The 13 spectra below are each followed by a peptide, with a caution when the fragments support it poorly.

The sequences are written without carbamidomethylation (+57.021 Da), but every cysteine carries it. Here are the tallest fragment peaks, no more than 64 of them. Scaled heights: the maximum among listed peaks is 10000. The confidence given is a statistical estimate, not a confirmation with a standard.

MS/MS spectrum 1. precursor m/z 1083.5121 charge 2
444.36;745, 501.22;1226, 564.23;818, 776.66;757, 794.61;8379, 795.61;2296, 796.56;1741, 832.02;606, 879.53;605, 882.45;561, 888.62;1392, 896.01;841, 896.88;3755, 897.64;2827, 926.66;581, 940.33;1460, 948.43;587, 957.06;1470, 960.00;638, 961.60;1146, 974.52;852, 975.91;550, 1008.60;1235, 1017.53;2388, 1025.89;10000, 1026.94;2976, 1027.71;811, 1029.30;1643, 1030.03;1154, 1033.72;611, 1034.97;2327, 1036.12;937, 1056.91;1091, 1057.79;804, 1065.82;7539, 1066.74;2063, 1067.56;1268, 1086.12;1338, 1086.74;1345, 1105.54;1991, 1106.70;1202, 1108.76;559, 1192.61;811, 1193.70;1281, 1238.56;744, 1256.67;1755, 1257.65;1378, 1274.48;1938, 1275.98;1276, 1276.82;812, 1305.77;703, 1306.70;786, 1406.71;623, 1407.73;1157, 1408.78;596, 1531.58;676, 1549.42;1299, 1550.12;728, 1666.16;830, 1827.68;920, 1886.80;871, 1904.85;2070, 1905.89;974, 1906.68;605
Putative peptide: LSSSPQCTLSGSS(ph)PPVGSLPK
Probability: 90%
Next best: none in contention
Peak annotations: y5+ (501.22); y8+ +PPV (794.61); y9+ +S(ph) (961.60); y11+ +GS (1105.54); y12+ +S (1192.61); y13+ +L (1305.77); y14+ +T (1406.71); y17++ +PQC (896.88); y18++ +S (940.33); b9+ (974.52); y8-H2O+ (776.66); b13-H3PO4+ (1274.48); b19-H2O+ (1904.85); p-H3PO4++ (1034.97); y8+ 13C (795.61); y11+ 13C (1106.70)

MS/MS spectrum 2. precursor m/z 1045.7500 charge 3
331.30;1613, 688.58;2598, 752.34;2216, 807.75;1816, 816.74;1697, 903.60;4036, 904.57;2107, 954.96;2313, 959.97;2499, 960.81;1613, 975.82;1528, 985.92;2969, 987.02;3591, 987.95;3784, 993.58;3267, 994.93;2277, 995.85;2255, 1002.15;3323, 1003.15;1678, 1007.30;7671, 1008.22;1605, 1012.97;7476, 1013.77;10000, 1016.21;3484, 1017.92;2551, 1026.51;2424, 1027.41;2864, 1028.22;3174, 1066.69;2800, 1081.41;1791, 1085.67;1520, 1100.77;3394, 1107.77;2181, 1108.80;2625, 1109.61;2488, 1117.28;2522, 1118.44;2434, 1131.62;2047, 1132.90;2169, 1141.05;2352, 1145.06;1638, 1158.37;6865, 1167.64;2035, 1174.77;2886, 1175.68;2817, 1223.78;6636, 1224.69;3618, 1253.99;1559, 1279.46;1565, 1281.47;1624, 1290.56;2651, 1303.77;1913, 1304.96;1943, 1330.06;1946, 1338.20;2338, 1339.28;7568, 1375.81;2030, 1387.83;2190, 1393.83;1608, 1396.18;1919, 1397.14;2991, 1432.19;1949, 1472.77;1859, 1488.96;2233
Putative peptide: SAANDTEMDDDS(ph)GNEKAGDDLSQDEIGVR isolated at M+1
Probability: 45%
Next best: SAANDTEMDDDS(ph)GN(deam)EKAGDDLSQDEIGVR [40%]
Peak annotations for the leading candidate: y3+ +GVR (331.30); y6+ +DEI (688.58); y8+ +SQ (903.60); y10+ +DL (1131.62); y12+ +GD (1303.77); y18++ (985.92); y20++ +DD (1100.77); y21++ +D (1158.37); y22++ +M (1223.78); y25++ +DTE (1396.18); y27++ +AN (1488.96); b24++ (1281.47); y22-H3PO4++ (1174.77); b26-H2O++ (1393.83); b14++ or y14++ (752.34); p-H3PO4+++ (1012.97); y8+ 13C (904.57); y12+ 13C (1304.96)

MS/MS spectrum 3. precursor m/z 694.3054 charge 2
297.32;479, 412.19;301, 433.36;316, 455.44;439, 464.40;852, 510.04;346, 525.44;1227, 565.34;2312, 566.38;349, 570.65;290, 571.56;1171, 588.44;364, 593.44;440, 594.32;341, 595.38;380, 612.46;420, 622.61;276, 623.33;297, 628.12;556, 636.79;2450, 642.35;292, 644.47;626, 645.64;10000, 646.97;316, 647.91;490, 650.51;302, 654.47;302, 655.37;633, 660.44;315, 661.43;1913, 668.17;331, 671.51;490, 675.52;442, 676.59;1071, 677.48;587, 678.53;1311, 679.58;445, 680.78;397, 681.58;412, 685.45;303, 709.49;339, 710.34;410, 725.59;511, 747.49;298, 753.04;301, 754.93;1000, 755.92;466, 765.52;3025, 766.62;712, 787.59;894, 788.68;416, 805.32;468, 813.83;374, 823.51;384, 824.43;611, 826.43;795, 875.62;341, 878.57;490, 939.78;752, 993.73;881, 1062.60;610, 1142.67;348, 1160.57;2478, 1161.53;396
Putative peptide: NLS(ph)DLSLTDDSK
Probability: 99%
Next best: none in contention
Peak annotations: y4+ (464.40); y5+ +T (565.34); y6+ +L (678.53); y7+ +S (765.52); y8+ +L (878.57); y9+ +D (993.73); y10+ +S(ph) (1160.57); b5+ (623.33); b6+ +S (710.34); b7+ +L (823.51); y6-H2O+ (660.44); y6-NH3+ (661.43); y7-H2O+ (747.49); y10-H3PO4+ (1062.60); y10-H2O+ (1142.67); b3-H3PO4+ (297.32); b4-H3PO4+ (412.19); b5-H3PO4+ (525.44); b6-H3PO4+ (612.46); b7-H3PO4+ (725.59); b8-H3PO4+ (826.43); a5+ (595.38); p-H3PO4++ (645.64); y5+ 13C (566.38); y6+ 13C (679.58); y7+ 13C (766.62); y10+ 13C (1161.53)

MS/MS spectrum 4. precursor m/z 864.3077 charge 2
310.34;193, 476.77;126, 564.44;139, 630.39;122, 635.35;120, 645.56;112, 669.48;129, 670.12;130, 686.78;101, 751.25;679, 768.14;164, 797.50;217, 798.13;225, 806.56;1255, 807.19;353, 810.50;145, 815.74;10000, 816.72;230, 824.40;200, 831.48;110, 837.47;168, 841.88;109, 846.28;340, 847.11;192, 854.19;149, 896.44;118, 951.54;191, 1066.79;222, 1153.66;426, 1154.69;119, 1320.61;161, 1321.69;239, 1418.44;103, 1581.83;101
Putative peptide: (ac)-SYS(ph)DSDSSSHGGEYK
Probability: 70%
Next best: (ac)-S(ph)YSDSDSSSHGGEYK [20%]; (ac)-SYSDS(ph)DSSSHGGEYK [5%]
Peak annotations for the leading candidate: y2+ +YK (310.34); y10+ (1066.79); y11+ +S (1153.66); y14-H3PO4++ (751.25); b5-H3PO4+ (564.44); b7-H2O+ (846.28); b13-H3PO4+ (1320.61); p-H3PO4++ (815.74); b7-H2O+ 13C (847.11); y11+ 13C (1154.69)

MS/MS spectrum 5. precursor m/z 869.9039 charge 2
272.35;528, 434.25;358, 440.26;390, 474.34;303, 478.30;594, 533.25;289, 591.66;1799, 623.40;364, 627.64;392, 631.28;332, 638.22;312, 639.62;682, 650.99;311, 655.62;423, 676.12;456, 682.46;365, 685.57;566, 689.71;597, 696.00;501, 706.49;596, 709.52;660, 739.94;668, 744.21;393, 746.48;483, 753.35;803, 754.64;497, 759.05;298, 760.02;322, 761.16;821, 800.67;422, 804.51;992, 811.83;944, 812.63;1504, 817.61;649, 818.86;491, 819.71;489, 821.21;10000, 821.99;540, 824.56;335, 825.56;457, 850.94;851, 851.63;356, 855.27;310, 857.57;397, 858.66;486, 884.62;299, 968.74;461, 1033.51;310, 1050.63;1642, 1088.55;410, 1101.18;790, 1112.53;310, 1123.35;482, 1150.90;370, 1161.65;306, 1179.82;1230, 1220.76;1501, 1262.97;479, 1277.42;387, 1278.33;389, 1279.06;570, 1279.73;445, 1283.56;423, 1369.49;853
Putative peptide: YGAGIGPGVYDIHS(ph)PR
Probability: 99%
Next best: none in contention
Peak annotations: y2+ +PR (272.35); y6+ (804.51); y10+ (1220.76); y12++ +IG (696.00); y14++ +AG (760.02); b11+ (1050.63); y4-H3PO4+ (478.30); y5-H3PO4+ (591.66); y6-H3PO4+ (706.49); y8-H3PO4+ (968.74); y11-H3PO4+ (1179.82); b9-H2O+ (754.64); b14-H3PO4++ (685.57); p-H3PO4++ (821.21)

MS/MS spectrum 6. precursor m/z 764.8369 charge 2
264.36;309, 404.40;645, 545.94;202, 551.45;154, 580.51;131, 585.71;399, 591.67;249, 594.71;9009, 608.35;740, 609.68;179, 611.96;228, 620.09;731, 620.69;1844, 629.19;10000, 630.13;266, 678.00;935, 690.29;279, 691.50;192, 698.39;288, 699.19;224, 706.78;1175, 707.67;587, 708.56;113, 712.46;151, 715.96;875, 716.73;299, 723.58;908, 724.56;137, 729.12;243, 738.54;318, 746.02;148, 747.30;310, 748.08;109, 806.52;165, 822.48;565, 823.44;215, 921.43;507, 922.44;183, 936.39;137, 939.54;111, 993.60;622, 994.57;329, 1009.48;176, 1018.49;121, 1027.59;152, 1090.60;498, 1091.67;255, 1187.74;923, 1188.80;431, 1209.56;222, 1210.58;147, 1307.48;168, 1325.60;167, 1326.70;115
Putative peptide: SSS(ph)PPGNVDGFSIGK
Probability: 80%
Next best: S(ph)SSPPGNVDGFSIGK [10%]
Peak annotations for the leading candidate: y4+ (404.40); y5+ +F (551.45); y6+ +G (608.35); y7+ +D (723.58); y8+ +V (822.48); y10+ +GN (993.60); y11+ +P (1090.60); y11++ (545.94); y12+ +P (1187.74); y12++ (594.71); y13++ +S(ph) (678.00); b9+ (921.43); b13+ (1325.60); y13-H3PO4++ (629.19); b7-NH3+ (690.29); b11-H3PO4+ (1027.59); p-H3PO4++ (715.96); y7+ 13C (724.56); b9+ 13C (922.44); y10+ 13C (994.57); y11+ 13C (1091.67); y12+ 13C (1188.80); b13+ 13C (1326.70)

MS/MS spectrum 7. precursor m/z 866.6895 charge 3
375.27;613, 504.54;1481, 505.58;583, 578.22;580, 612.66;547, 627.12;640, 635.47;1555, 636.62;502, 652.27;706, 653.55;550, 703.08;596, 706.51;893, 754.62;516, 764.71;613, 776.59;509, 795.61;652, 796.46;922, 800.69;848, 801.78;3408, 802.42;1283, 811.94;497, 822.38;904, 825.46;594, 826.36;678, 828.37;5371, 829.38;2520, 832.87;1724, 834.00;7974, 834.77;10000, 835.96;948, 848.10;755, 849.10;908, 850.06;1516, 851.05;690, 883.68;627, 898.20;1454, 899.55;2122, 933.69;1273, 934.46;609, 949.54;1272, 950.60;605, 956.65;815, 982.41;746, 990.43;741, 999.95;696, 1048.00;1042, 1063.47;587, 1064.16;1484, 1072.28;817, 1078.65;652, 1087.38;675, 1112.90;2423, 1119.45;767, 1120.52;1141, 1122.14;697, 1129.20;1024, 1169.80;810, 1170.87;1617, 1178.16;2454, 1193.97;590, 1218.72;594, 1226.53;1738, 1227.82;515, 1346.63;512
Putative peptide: VNELSKDIGS(ph)ES(ph)TEDQAMEDIK
Probability: 65%
Next best: VNELSKDIGS(ph)EST(ph)EDQAMEDIK [20%]; VNELSKDIGSES(ph)T(ph)EDQAMEDIK [5%]
Peak annotations for the leading candidate: y3+ +DIK (375.27); y4+ +E (504.54); y5+ +M (635.47); y6+ +A (706.51); y8+ +DQ (949.54); y9+ +E (1078.65); y11+ +S(ph)T (1346.63); y18++ (1072.28); b8+ (899.55); b9+ +G (956.65); b11++ +S(ph)E (627.12); b14++ +S(ph)TE (825.46); b17++ +DQA (982.41); b18++ +M (1048.00); b19++ +E (1112.90); b21++ +DI (1226.53); y14-H3PO4++ (801.78); b11-H3PO4++ (578.22); b14-H3PO4++ (776.59); b17-H3PO4++ (933.69); b16-H3PO4++ or y15-H2O++ (898.20); y4+ 13C (505.58); y5+ 13C (636.62); y8+ 13C (950.60)

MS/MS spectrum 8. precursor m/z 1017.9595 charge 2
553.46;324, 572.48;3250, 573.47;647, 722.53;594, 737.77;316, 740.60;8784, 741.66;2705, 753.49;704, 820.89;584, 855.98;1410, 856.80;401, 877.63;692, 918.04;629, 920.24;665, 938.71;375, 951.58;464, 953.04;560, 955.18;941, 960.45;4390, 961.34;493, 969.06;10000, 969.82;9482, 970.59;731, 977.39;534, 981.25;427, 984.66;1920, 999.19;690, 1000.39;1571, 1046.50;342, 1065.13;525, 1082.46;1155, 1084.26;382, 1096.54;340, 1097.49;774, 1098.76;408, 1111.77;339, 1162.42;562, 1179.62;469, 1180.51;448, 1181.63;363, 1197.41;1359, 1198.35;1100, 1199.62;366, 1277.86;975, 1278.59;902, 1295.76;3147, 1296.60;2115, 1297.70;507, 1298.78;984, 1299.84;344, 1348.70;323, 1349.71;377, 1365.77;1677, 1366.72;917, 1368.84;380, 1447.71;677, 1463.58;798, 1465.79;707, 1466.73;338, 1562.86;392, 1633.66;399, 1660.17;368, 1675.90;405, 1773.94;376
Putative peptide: SPAQSVS(ph)GGSLEDPAPVNSR
Probability: 65%
Next best: SPAQSVSGGS(ph)LEDPAPVNSR [15%]; S(ph)PAQSVSGGSLEDPAPVNSR [10%]; SPAQS(ph)VSGGSLEDPAPVNSR [5%]
Peak annotations for the leading candidate: y5+ (572.48); y7+ +PA (740.60); y9+ +ED (984.66); y13+ (1298.78); y14+ +S(ph) (1465.79); b13+ (1295.76); b18+ (1773.94); y7-H2O+ (722.53); y14-H2O+ (1447.71); b6-NH3+ (553.46); b9-H3PO4+ (753.49); b13-NH3+ (1278.59); b15-H3PO4+ (1365.77); b18-H3PO4+ (1675.90); p-H3PO4++ (969.06); y5+ 13C (573.47); y7+ 13C (741.66); b13+ 13C (1296.60); y13+ 13C (1299.84); b15-H3PO4+ 13C (1366.72)

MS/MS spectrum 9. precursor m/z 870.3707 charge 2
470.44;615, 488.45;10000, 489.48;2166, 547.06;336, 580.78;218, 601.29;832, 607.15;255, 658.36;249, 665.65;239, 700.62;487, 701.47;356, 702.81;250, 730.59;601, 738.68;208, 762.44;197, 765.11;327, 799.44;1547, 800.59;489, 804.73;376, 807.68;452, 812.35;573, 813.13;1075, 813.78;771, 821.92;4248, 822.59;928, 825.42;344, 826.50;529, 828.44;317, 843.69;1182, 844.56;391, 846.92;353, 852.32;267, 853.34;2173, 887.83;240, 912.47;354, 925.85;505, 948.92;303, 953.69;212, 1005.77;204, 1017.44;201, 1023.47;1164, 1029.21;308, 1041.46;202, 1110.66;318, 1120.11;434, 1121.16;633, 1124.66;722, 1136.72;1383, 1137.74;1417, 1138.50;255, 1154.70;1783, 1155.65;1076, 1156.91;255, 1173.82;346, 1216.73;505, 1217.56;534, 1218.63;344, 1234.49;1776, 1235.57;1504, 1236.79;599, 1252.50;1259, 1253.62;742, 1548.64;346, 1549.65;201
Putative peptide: NGNSNQ(deam)TGS(ph)PTLPSER
Probability: 98%
Next best: none in contention
Peak annotations: y4+ (488.45); y5+ +L (601.29); y7+ +PT (799.44); y9+ +GS(ph) (1023.47); y10+ +T (1124.66); b12+ (1252.50); b11-H3PO4+ (1041.46); b12-H3PO4+ (1154.70); b12-H2O+ (1234.49); b15-NH3+ (1548.64); y4+ 13C (489.48); y7+ 13C (800.59); b12-H2O+ 13C (1235.57); b15-NH3+ 13C (1549.65)

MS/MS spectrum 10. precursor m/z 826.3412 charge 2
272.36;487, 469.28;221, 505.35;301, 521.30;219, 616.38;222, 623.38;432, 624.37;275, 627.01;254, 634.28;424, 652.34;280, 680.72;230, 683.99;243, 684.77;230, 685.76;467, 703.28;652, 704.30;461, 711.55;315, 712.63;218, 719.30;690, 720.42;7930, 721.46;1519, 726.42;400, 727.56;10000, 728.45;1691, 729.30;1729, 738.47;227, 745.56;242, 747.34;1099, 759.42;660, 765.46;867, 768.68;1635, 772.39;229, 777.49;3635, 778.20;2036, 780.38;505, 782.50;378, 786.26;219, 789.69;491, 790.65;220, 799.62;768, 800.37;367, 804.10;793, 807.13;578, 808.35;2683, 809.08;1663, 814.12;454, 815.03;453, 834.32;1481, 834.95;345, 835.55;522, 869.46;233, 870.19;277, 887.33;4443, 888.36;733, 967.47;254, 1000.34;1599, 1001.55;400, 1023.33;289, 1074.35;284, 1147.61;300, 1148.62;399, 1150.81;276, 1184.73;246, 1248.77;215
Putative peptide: AGSSTTFLS(ph)PPSS(ph)PR
Probability: 75%
Next best: AGSSTTFLS(ph)PPS(ph)SPR [15%]; AGSSTTFLSPPS(ph)S(ph)PR [10%]
Peak annotations for the leading candidate: y2+ +PR (272.36); y5+ +PSS(ph) (623.38); y6+ +P (720.42); y7+ +S(ph) (887.33); y8+ +L (1000.34); y9+ +F (1147.61); b6+ (505.35); b7+ +F (652.34); b8+ +L (765.46); y6-NH3+ (703.28); y7-H2O+ (869.46); b7-H2O+ (634.28); b8-H2O+ (747.34); b9-H3PO4+ (834.32); p-H3PO4++ (777.49); y6+ 13C (721.46); y7+ 13C (888.36)

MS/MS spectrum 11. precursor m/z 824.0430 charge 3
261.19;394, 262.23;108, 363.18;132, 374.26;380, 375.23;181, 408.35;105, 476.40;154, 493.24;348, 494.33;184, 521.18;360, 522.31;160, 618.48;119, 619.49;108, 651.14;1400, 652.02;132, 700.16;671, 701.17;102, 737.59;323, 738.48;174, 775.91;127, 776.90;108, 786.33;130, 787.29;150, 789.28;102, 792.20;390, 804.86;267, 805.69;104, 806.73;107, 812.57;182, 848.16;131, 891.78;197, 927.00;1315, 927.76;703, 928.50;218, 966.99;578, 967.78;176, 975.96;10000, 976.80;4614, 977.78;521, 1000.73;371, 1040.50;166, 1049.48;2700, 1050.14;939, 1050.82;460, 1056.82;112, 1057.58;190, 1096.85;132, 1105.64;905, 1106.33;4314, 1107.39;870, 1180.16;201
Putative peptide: no reliable match

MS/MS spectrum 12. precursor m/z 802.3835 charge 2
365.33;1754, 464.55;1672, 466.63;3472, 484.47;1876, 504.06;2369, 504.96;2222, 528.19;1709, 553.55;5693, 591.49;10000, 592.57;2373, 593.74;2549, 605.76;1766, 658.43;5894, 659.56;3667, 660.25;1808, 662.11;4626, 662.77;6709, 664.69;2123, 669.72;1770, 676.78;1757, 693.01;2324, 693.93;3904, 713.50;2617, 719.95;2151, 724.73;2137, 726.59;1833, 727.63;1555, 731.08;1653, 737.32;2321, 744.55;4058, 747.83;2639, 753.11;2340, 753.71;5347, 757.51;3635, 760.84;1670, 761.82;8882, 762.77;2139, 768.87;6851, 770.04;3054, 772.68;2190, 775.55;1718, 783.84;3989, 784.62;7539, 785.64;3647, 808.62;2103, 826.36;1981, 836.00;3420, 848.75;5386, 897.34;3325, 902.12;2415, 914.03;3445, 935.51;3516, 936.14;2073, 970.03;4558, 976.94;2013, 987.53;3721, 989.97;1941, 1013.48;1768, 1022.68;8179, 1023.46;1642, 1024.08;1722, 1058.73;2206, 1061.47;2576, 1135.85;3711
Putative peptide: TS(ph)SLLSSSVASDTLR
Probability: 40%
Next best: TSS(ph)LLSSSVASDTLR [35%]; T(ph)SSLLSSSVASDTLR [20%]
Peak annotations for the leading candidate: y5+ (591.49); y6+ +A (662.77); y7+ +V (761.82); y8+ +S (848.75); y9+ +S (935.51); y10+ +S (1022.68); y11+ +L (1135.85); b6+ (669.72); b10+ (1013.48); b5-H3PO4+ (484.47); b7-H3PO4+ (658.43); p-H3PO4++ (753.71); y5+ 13C (592.57); y7+ 13C (762.77)

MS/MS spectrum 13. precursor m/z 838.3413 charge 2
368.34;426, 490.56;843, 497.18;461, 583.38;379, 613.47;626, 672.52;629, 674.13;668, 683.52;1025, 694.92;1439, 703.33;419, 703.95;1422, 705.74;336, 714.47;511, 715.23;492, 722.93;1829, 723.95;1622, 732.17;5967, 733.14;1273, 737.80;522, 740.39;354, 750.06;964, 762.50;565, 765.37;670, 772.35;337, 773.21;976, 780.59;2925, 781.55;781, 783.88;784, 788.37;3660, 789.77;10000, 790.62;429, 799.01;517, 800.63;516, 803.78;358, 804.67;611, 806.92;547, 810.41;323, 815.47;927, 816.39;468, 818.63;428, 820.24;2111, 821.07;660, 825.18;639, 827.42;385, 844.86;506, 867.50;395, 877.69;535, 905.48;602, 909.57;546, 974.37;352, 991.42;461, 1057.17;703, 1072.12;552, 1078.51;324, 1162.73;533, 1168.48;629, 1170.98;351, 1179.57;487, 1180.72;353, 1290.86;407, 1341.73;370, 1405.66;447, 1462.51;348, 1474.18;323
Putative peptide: NVGPETSNSGY(ph)GSGNR
Probability: 75%
Next best: NVGPETSNSGYGS(ph)GNR [20%]
Peak annotations for the leading candidate: y5+ (490.56); y9+ (991.42); y10+ +S (1078.51); y11+ +T (1179.57); y13+ +PE (1405.66); y13++ (703.33); y14+ +G (1462.51); y14++ (732.17); b4+ (368.34); b5+ +E (497.18); y7-NH3+ (773.21); y9-NH3+ (974.37); y14-H2O++ (722.93); b11-H2O+ (1168.48); y11+ 13C (1180.72)

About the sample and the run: The sample was prepared from Arabidopsis thaliana. Seedlings grown in liquid culture 10 d with 14N or 15N nitrogen; mixed 1:1 (treated/control); soluble proteins methanol/chloroform precipitated, trypsin digested, SCX fractionated, TiO2 phosphopeptide enrichment, LC-MS/MS on LTQ Orbitrap. Measurements were performed with LTQ Orbitrap as the instrument. Fragments were measured at unit resolution, so match them within 0.5 m/z.